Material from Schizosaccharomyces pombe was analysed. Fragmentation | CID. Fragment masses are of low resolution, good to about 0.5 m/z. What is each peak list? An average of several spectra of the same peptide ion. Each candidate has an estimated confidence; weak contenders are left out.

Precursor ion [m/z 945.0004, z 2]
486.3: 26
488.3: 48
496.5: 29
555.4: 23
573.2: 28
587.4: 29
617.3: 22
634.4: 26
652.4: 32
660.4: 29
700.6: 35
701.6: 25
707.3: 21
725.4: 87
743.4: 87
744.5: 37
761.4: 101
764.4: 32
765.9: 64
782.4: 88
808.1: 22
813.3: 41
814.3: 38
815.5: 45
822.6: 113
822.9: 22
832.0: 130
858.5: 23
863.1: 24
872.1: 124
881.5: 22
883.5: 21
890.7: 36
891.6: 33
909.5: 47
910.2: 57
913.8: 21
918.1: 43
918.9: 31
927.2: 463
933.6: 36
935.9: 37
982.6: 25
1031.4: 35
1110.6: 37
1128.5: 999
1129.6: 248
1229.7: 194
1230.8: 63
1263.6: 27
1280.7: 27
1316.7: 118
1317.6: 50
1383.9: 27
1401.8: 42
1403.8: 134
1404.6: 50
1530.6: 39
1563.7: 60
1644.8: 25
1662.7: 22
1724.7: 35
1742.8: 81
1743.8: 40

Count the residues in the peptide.
17 amino acid residues.

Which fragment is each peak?
488.3 y4, 587.4 y5 +V, 700.6 y6 +L, 815.5 y7 +D, 1128.5 y10 +PSE, 1229.7 y11 +T, 1316.7 y12 +S, 1403.8 y13 +S, 1563.7 y14 +C[+57.0215], 782.4 y14++, 832.0 y15++ +V, 486.3 b4, 573.2 b5 +S, 660.4 b6 +S, 761.4 b7 +T, 858.5 b8 +P, 1401.8 b13, 1530.6 b14 +E, 1742.8 b16 +LV, 1110.6 y10-H2O, 1644.8 y15-H2O, 555.4 b5-H2O, 743.4 b7-H2O, 744.5 b7-H2O M+1, 1129.6 y10 M+1, 1230.8 y11 M+1, 1317.6 y12 M+1, 1743.8 b16 M+1

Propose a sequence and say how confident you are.
LIVC[+57.0215]SSTPSEDLVELVK
Conf.: 99%